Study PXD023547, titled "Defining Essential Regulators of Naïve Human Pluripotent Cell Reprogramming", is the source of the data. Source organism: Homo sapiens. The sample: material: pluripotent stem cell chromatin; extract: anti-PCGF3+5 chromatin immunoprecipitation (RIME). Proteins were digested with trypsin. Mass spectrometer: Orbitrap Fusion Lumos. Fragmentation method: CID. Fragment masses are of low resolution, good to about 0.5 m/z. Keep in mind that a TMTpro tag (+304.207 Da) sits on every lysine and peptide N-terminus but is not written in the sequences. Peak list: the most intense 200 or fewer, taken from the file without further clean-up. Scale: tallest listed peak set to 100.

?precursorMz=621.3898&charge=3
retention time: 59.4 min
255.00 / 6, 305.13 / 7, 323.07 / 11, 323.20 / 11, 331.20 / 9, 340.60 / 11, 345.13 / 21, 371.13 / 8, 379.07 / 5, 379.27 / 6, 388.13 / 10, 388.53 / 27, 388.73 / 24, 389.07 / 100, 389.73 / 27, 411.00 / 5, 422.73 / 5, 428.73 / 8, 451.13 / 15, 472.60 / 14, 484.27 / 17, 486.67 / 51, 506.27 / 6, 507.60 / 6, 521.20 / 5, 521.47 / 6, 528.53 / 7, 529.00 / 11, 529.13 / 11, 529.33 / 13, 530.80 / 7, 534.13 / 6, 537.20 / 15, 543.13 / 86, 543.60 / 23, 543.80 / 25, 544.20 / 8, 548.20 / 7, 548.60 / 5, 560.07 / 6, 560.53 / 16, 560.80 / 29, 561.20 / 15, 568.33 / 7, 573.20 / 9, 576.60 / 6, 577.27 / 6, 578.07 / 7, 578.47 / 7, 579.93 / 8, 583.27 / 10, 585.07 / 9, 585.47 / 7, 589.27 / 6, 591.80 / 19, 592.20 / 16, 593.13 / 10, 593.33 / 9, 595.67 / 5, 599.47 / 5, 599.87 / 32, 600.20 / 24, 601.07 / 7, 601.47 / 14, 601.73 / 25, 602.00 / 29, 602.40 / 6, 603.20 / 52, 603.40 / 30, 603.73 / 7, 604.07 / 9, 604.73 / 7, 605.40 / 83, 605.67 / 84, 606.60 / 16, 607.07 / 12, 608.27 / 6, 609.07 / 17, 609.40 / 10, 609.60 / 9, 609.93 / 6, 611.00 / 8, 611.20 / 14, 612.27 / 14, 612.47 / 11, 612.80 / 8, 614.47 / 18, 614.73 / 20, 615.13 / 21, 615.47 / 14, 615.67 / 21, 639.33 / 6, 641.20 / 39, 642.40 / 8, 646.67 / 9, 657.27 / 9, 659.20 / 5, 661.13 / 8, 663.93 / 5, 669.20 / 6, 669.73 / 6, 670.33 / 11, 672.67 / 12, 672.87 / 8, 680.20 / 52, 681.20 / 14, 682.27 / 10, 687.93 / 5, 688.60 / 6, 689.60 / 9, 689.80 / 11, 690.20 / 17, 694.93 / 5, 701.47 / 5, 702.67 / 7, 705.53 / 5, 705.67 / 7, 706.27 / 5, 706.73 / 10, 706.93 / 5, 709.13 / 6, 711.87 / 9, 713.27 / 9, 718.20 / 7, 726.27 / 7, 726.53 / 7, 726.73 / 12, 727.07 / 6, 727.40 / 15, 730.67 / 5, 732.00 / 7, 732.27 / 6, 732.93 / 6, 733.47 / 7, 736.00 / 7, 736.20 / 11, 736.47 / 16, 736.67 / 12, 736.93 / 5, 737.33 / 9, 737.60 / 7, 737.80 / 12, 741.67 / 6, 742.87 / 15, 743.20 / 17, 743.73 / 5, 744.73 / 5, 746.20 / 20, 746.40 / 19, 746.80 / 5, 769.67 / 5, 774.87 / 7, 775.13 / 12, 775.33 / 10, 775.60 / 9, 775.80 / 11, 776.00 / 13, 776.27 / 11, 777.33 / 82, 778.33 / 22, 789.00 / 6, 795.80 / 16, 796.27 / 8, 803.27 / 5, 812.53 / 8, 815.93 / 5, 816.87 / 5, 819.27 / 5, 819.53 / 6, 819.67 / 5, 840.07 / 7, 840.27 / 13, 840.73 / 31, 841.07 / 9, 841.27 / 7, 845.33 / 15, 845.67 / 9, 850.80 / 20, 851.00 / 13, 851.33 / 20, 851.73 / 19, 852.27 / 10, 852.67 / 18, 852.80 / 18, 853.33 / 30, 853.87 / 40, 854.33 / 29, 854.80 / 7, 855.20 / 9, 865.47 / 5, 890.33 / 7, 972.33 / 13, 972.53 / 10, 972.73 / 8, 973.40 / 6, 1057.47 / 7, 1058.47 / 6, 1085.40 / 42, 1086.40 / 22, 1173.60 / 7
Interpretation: RVESPVLPPVLVPR
Chance of being right: 99%
Molecular formula: C80[13C]7H149N21[15N]2O21 | Calculated mass: 1861.1474 Da | Error: +0.1 ppm | Explained intensity: 21% | Bond coverage: 9 of 13 | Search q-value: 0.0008
Annotation: 371.13 -> y_3 | 389.07 -> y_7++ | 484.27 -> y_4 | 486.67 -> b_6++ | 543.13 -> b_7++ | 583.27 -> y_5 | 591.80 -> b_8++ | 680.20 -> y_6 | 681.20 -> y_6 M+1 | 689.80 -> b_10++ | 746.40 -> b_11++ | 776.27 -> b_4 | 777.33 -> y_7 | 778.33 -> y_7 M+1 | 795.80 -> b_12++ | 890.33 -> y_8 | 972.33 -> b_6 | 1085.40 -> b_7 | 1173.60 -> y_11